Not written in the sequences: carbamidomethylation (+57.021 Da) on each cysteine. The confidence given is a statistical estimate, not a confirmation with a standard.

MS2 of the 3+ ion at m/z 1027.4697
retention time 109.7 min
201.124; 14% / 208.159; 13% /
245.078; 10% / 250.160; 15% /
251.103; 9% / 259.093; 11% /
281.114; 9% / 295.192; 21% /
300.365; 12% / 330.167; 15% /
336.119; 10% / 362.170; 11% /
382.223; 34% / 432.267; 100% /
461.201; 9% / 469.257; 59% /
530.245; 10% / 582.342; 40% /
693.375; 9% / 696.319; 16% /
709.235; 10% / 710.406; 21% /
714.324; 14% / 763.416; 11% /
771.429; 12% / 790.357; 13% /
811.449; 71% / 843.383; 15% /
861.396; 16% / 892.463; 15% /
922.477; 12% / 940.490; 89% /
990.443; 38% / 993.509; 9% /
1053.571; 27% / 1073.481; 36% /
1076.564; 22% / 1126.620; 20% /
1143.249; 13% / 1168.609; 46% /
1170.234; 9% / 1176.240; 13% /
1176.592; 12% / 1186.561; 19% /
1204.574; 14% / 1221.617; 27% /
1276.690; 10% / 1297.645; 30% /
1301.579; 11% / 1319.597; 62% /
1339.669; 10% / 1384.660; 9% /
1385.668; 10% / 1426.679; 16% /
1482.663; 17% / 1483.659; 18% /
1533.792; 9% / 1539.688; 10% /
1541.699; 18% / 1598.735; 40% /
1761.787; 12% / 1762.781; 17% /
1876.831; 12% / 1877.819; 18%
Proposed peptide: R(+6.02)SS(+79.97)LPSFETLDYGDEEDIETQLSSSGK(+4.03)
Estimated probability: 0.75
Not ruled out: R(+6.02)S(+79.97)SLPSFETLDYGDEEDIETQLSSSGK(+4.03) 0.20
Protein: Centrosomal protein of 89 kDa (CEP89, Q96ST8) | Location: 112-138 | Species: Homo sapiens
Fragment annotation (first sequence): 432.267 = b4-H3PO4 | 940.490 = y9 | 811.449 = y8 | 1319.597 = b11 | 469.257 = y5 | 1168.609 = y11 | 582.342 = y6 | 1598.735 = y15 | 990.443 = b8 | 1073.481 = b9-H2O | 382.223 = y4 | 1297.645 = y12 | 1053.571 = y10 | 1221.617 = b11-H3PO4 | 295.192 = y3 | 710.406 = y7 | 1186.561 = b10-H2O | 1877.819 = y17 M+1 | 1541.699 = y14 | 1483.659 = b12 M+1 | 1762.781 = y16 M+1 | 1482.663 = b12 | 861.396 = b7 | 696.319 = b6-H2O | 1426.679 = y13 | 250.160 = b2 | 330.167 = int(TLD) | 892.463 = b8-H3PO4 | 843.383 = b7-H2O | 714.324 = b6 | 201.124 = int(LS) | 1204.574 = b10 | 208.159 = y2 | 1876.831 = y17 | 922.477 = y9-H2O | 1761.787 = y16 | 763.416 = b7-H3PO4 | 1301.579 = b11-H2O | 259.093 = int(EE) | 530.245 = b4 | 1539.688 = b13 | 336.119 = int(DYG) | 245.078 = int(DE) | 461.201 = int(PSFE) | 693.375 = y7-NH3 | 993.509 = b9-H3PO4

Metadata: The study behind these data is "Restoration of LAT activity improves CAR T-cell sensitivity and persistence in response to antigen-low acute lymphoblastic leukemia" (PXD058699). The specimen is from Homo sapiens. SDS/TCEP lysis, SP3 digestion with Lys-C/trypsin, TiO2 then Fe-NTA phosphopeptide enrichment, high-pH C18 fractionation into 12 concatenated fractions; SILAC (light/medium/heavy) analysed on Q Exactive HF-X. Sample conditions: strain: Jurkat (CD22BBz CAR clone) co-incubated with NALM6; material: cells; time: 15 min co-incubation; extract: phosphopeptides (TiO2 and Fe-NTA enrichment); fraction: high pH fraction 6. enzyme=trypsin. MS2 spectra: HCD, acquired on Q Exactive HF-X.